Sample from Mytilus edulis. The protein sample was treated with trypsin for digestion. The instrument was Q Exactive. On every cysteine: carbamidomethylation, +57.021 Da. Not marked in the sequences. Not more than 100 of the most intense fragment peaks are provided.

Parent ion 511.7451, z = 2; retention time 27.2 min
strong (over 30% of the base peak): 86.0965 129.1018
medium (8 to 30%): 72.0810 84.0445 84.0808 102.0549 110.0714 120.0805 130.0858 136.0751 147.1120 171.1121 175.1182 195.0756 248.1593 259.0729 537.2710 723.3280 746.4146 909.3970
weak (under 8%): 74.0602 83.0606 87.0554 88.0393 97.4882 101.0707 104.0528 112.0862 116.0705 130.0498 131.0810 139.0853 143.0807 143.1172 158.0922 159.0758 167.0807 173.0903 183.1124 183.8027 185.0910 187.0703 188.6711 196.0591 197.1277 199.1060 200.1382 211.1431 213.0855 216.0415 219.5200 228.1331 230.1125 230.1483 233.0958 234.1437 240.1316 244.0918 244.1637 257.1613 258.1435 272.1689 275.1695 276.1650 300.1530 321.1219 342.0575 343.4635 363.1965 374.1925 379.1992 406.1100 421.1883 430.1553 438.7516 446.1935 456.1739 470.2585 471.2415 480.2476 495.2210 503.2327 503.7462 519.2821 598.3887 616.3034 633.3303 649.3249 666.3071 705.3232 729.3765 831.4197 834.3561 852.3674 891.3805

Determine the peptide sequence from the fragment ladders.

Charge 2+ and m/z 511.7451 put the neutral mass of the precursor at 1021.476 Da.

y ladder, read from the C-terminal end, beginning with water plus a proton (19.018):
y1 147.1120: +128.0942 = K
y2 248.1593: +101.0473 = T
y3 379.1992: +131.0399 = M
y4 480.2476: +101.0484 = T
y5 537.2710: +57.0234 = G
y6 666.3071: +129.0361 = E
y7 723.3280: +57.0209 = G
y8 852.3674: +129.0394 = E
y9 909.3970: +57.0296 = G
MH+ - last y ion: 113.09 = L/I

b series, read from the N-terminus, starting from a proton (1.007):
b2 171.1121: +170.1048 = a gap that may be A + V, or G + L/I (this step gives no order)
b3 300.1530: +129.0409 = E

The matched peptide is LGEGEGTMTK, calculated mass 1021.475 Da. The mass differences alone cannot distinguish L from I.

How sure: 0.99
Marked peaks:
y1: 147.1120
y2: 248.1593
y3: 379.1992
y4: 480.2476
y5: 537.2710
y6: 666.3071
y7: 723.3280
y8: 852.3674
y9: 909.3970
b2: 171.1121
b3: 300.1530
y1-H2O: 129.1018
y1-NH3: 130.0858
y2-H2O: 230.1483
y7-H2O: 705.3232
y8-H2O: 834.3561
y9-H2O: 891.3805
y9-H2O++: 446.1935
a2: 143.1172
precursor-NH3++: 503.2327
int. GT-CO: 131.0810
int. GT: 159.0758
int. GE: 187.0703
int. TM: 233.0958
int. GEG: 244.0918
imm T: 74.0602
imm E-H2O: 84.0445
imm K-NH3: 84.0808
imm L/I: 86.0965
imm E: 102.0549
imm M: 104.0528